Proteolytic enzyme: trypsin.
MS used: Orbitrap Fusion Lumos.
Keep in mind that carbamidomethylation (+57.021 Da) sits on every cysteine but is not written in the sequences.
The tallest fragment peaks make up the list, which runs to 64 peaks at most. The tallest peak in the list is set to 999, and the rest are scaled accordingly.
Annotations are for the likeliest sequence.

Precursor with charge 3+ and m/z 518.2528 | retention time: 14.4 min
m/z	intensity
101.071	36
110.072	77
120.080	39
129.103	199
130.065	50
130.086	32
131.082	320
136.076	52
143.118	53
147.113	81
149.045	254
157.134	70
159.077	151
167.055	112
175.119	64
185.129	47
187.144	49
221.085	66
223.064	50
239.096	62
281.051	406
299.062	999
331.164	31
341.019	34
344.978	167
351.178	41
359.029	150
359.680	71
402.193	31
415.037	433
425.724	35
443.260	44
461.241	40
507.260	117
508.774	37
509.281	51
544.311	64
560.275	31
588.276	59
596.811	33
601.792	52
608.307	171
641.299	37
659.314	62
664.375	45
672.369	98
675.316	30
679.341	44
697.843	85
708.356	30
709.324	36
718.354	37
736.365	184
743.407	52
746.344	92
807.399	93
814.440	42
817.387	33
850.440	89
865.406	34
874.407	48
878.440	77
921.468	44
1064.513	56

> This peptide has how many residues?
16 residues long.

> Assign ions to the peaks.
129.103: y1-H2O
130.086: y1-NH3
131.082: a2
147.113: y1
159.077: b2
331.164: y7-H2O(2+)
359.680: y8-H2O(2+)
443.260: y5-CH4SO
507.260: y5
544.311: y6-CH4SO
596.811: y12(2+)
608.307: y6
672.369: y8-CH4SO
675.316: b6
679.341: y7
697.843: y14(2+)
718.354: y8-H2O
736.365: y8
743.407: y9-CH4SO
746.344: b7
807.399: y9
814.440: y10-CH4SO
817.387: b8
874.407: b9
878.440: y10
1064.513: y11

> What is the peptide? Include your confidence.
SASDKWAAGATGM(ox)GVK
Estimated confidence: 99%

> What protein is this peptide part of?
Peptidase B (pepB, Q9KTX5), residues 404 to 419.